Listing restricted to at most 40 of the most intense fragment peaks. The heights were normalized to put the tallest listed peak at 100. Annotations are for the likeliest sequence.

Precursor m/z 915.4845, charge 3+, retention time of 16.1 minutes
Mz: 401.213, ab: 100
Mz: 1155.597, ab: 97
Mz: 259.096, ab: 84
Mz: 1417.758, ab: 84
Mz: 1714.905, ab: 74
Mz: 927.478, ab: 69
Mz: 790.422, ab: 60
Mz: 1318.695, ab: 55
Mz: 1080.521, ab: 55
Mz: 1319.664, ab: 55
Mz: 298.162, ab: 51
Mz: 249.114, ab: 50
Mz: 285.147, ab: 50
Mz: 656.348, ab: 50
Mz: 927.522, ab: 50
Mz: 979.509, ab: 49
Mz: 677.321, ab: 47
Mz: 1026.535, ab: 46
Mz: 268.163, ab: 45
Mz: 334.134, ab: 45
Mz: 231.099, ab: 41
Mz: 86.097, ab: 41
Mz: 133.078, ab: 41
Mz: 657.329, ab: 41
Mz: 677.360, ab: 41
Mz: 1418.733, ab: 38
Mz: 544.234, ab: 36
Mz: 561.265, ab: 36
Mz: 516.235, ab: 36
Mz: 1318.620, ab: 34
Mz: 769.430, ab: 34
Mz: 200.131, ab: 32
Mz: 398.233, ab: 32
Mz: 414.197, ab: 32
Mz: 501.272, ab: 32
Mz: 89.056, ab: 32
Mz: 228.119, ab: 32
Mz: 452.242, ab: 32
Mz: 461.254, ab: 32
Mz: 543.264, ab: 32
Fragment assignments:
y10	1155.597
y12	1417.758
y15	1714.905
y8	927.478
y7	790.422
b6-H2O	656.348
y18²⁺	979.509
b3	334.134
immonium L/I	86.097
b6-NH3	657.329
y6	677.360
b5-NH3	544.234
b5	561.265
b7-H2O	769.430
b5-H2O	543.264
Sequence: EFGLNLIATAPTVVYEVHLTDNSIK [90%]
PTMs: none
Formula: C125H198N30O39
Theoretical neutral mass: 2743.4432 Da
From protein: Elongation factor 4 (lepA, O25122)
Protein positions: 364-388
Protein's organism: Helicobacter pylori
Measured neutral mass: 2743.432 Da

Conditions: Peptides were produced with trypsin as the protease.